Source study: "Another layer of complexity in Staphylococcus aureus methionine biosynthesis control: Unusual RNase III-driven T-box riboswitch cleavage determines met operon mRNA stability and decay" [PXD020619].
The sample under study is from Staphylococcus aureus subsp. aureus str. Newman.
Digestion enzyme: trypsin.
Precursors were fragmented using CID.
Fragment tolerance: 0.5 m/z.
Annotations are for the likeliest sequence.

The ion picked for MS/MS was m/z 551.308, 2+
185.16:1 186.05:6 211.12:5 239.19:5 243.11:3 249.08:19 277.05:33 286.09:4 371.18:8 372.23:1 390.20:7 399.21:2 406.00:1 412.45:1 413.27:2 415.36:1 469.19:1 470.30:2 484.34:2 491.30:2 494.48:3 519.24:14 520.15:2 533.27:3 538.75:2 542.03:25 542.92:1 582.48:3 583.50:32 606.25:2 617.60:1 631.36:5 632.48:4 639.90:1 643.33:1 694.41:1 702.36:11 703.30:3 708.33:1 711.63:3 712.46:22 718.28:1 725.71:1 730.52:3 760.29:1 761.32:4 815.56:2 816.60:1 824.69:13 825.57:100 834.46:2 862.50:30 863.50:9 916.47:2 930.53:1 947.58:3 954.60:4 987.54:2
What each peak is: 415.36 [y3 +FIK[Label:13C(6)15N(2)]] | 583.50 [y5 +PA] | 712.46 [y6 +E] | 825.57 [y7 +L] | 954.60 [y8 +E] | 277.05 [b2 +FE] | 390.20 [b3 +L] | 519.24 [b4 +E] | 834.46 [b7 +PAF] | 947.58 [b8 +I] | 249.08 [a2] | 491.30 [a4] | 542.03 [precursor-H2O 2+] | 520.15 [b4 M+1]
Shortlist:
* FELEPAFIK[Label:13C(6)15N(2)] (near certain)
Modifications: a heavy SILAC label on K9
Formula: C48[13C]6H80N8[15N]2O14
Intensity explained: 62%
Cleavages seen: 7 of 8
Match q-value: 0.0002
From protein: Uncharacterized protein (NWMN_0267, A0A0H3K6P7)
Position in protein: 128-136
Organism: Staphylococcus aureus
Observed mass: 1100.601 Da
Order taken from the database: P5-A6